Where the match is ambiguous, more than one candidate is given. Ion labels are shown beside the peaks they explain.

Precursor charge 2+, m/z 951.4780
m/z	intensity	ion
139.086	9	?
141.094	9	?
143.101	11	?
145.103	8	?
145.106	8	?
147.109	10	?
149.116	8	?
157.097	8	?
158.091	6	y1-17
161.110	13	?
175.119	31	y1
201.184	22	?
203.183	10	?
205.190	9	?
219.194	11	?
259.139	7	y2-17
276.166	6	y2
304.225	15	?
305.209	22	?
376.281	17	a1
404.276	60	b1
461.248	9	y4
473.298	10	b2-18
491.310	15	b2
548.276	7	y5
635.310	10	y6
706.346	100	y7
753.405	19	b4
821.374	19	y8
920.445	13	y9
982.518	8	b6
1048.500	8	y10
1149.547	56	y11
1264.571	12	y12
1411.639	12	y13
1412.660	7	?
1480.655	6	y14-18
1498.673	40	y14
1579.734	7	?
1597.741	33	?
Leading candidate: [iTRAQ8plex]-VSFDTQVDASSGQTR, 99%
Chemical formula: C72[13C]7H128N23[15N]O30
Calculated monoisotopic mass: 1900.9433 Da
Precursor mass error: -1.0 ppm
Cleavages seen: 13 of 14
Protein's organism: Phaeodactylum tricornutum
Measured neutral mass: 1900.941 Da
Stretches of unproven order: G12-Q13

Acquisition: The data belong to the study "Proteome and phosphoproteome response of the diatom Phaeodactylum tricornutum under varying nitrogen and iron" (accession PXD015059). The biological source of the sample is Phaeodactylum tricornutum. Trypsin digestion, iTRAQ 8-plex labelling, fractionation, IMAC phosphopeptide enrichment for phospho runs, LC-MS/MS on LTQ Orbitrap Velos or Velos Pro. The sample: material: cells. Enzyme used for proteolysis: trypsin. The mass spectrometer was LTQ Orbitrap Velos.